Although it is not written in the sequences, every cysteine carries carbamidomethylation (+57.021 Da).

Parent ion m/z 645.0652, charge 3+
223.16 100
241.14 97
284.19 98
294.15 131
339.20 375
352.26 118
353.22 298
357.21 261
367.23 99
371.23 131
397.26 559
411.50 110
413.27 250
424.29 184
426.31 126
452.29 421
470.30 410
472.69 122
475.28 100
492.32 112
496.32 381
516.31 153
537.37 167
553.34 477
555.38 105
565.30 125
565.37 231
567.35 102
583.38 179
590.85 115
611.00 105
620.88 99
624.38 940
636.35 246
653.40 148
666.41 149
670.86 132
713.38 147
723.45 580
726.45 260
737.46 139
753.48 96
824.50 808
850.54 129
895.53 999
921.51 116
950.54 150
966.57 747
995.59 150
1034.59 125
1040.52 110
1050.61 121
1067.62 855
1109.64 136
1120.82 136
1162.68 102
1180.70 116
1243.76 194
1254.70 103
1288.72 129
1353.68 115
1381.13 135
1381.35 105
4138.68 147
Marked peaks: 397.26 [y(3)], 496.32 [y(4)], 553.34 [y(5)], 624.38 [y(6)], 723.45 [y(7)], 824.50 [y(8)], 895.53 [y(9)], 966.57 [y(10)], 1067.62 [y(11)], 1180.70 [y(12)], 590.85 [y(12)++], 284.19 [b(3)], 753.48 [b(8)], 1162.68 [y(12)-H2O], 294.15 [int(GVH)], 357.21 [int(GLSV)], 371.23 [int(LGLS)], 413.27 [int(LSVL)]
Best hit: AVLGLSVLLTAATVAGVHLK
ID confidence: 99%
Elemental formula: C89H157N23O24; Calculated monoisotopic mass: 1932.1772 Da; Intensity explained: 51%; Cleavages seen: 11 of 19; Taxon: Mus musculus

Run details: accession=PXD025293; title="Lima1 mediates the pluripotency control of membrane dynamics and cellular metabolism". Derived from Mus musculus. Sample details: treatment: proximity-dependent biotinylation of Lima1 interactors; extract: anti-biotin antibody enrichment of biotinylated peptides. Digest: trypsin. The spectra were recorded on timsTOF Pro. Fragments with a clear isotope pattern were recalculated as singly charged ions.